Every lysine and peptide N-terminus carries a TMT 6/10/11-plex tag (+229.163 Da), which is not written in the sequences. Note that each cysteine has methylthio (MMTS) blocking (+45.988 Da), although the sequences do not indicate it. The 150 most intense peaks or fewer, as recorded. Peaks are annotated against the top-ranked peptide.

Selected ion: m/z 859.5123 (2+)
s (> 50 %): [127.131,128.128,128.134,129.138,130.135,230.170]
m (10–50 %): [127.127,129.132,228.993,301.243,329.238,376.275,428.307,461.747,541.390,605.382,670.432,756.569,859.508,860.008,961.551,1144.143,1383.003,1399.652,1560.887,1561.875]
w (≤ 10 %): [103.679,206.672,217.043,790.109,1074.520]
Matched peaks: [(376.275, "y1 +K"), (605.382, "y3 +TQ"), (961.551, "y6 +LQD"), (329.238, "b1 +V"), (428.307, "b2 +V"), (541.390, "b3 +I"), (670.432, "b4 +E"), (301.243, "a1"), (859.508, "parent 2+"), (230.170, "cleaved tag"), (127.127, "tag reporter"), (127.131, "tag reporter"), (128.128, "tag reporter"), (128.134, "tag reporter"), (129.132, "tag reporter"), (129.138, "tag reporter"), (130.135, "tag reporter"), (860.008, "parent 2+ 13C")]
Possible peptides: {"VVIESLQDTQK": 0.99}
Chemical formula: C70[13C]8H134N16[15N]2O24 | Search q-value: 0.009 | Source protein: Collagen alpha-1(XIV) chain (COL14A1, G1T933) | Protein positions: 950-960 | Observed mass: 1717.010 Da | Order not fixed by the main ion series: L6-D8, T9-Q10

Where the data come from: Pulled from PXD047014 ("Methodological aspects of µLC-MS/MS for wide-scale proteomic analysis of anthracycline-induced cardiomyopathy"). Sample source (organism): Oryctolagus cuniculus. Protease used: trypsin. These are HCD spectra acquired on Q Exactive.